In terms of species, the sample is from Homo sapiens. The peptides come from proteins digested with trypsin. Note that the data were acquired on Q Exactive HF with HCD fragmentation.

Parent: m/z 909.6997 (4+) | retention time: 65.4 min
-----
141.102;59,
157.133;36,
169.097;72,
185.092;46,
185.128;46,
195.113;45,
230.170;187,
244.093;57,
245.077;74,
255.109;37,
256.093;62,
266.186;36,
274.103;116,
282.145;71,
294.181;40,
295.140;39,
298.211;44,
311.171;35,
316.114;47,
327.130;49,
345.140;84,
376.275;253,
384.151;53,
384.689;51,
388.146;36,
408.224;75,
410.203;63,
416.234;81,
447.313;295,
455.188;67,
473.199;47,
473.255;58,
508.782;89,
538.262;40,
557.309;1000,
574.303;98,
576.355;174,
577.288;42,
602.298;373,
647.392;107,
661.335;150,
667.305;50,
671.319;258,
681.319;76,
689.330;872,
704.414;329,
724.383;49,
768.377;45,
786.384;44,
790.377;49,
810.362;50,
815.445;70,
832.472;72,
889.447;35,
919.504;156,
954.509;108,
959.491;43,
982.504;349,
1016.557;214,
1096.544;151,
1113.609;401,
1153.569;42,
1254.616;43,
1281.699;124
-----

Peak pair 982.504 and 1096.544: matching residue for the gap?
The match is asparagine (N): gap 114.040, residue mass 114.043.

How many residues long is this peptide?
The peptide has 34 residues.

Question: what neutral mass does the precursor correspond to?
3634.770 Da, obtained as 4 × (m/z − 1.00728).

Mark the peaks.
376.275 is y1; 447.313 is y2; 576.355 is y3; 647.392 is y4; 704.414 is y5; 832.472 is y6; 919.504 is y7; 1016.557 is y8; 508.782 is y8++; 1113.609 is y9; 557.309 is y9++; 1281.699 is y11; 416.234 is b2; 473.255 is b3; 602.298 is b4; 689.330 is b5; 786.384 is b6; 982.504 is b8; 1096.544 is b9; 1153.569 is b10; 1254.616 is b11; 815.445 is y6-NH3; 408.224 is y6-NH3++; 671.319 is b5-H2O; 768.377 is b6-H2O; 574.303 is a4; 661.335 is a5; 954.509 is a8; 141.102 is int PA-CO; 157.133 is int AI-CO; 169.097 is int PA; 185.092 is int SP; 185.128 is int AI; 195.113 is int PP; 244.093 is int GDA; 245.077 is int DE; 256.093 is int GES-H2O; 274.103 is int GES; 282.145 is int SPP; 294.181 is int PPV; 311.171 is int PVN; 316.114 is int EGE; 345.140 is int ATGD; 388.146 is int NGTD; 410.203 is int PPSQ; 538.262 is int PPSQGA; 230.170 is whole tag

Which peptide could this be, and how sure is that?
- [TMT6plex]-GEGESPPVNGTDEAAGATGDAIEPAPPSQGAEAK[TMT6plex] (prob. 0.99)

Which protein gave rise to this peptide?
MARCKS-related protein (MARCKSL1, P49006), residues 44 to 77.

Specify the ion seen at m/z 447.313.
The annotation at m/z 447.313 is y2, which stands for the last 2 residues (AK), charge 1+.

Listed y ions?
y1, y2, y3, y4, y5, y6, y7, y8, y9 and y11.

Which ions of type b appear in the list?
b2, b3, b4, b5, b6, b8, b9, b10 and b11.